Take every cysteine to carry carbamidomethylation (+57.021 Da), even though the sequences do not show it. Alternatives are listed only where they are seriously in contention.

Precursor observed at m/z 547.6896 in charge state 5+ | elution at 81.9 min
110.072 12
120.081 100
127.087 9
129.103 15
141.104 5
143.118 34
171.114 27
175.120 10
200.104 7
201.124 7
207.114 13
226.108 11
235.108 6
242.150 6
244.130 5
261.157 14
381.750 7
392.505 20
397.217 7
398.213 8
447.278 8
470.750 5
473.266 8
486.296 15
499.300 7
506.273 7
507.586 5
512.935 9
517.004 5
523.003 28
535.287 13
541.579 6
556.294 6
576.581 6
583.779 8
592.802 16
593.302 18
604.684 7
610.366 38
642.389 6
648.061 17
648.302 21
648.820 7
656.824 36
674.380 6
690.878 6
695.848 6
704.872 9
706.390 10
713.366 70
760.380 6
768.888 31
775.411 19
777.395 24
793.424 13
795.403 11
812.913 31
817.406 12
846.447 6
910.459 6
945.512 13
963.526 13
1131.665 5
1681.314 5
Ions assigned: {"261.157": "y2", "398.213": "y3", "535.287": "y8++", "592.802": "y9++", "656.824": "y10++", "713.366": "y11++", "777.395": "y12++", "812.913": "y13++", "171.114": "b2", "706.390": "b7", "963.526": "b10", "129.103": "y1-H2O", "244.130": "y2-NH3", "648.302": "y10-NH3++", "768.888": "y12-NH3++", "945.512": "b10-H2O", "473.266": "b10-H2O++", "143.118": "a2", "200.104": "internal AQ", "201.124": "internal LS", "207.114": "internal SF-CO", "235.108": "internal SF", "242.150": "internal QL", "593.302": "internal PLHTSG", "110.072": "imm. H", "120.081": "imm. F"}
Top hit: VAPLHTSGLSFAQLQDLCRELHNK
Probability correct: 90%
Lower-ranked matches: -
Chemical formula: C119H192N36O36S
Theoretical neutral mass: 2733.4021 Da
Precursor mass error: +3.5 ppm
Share of listed intensity explained: 60%
Organism: Pogona vitticeps

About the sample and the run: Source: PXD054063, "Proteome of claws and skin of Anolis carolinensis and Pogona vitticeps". Species in the dataset: Anolis carolinensis and Pogona vitticeps. Experimental condition: material: back skin. Digestion was done with trypsin. MS instrument: Orbitrap Exploris 480 | fragmentation: HCD.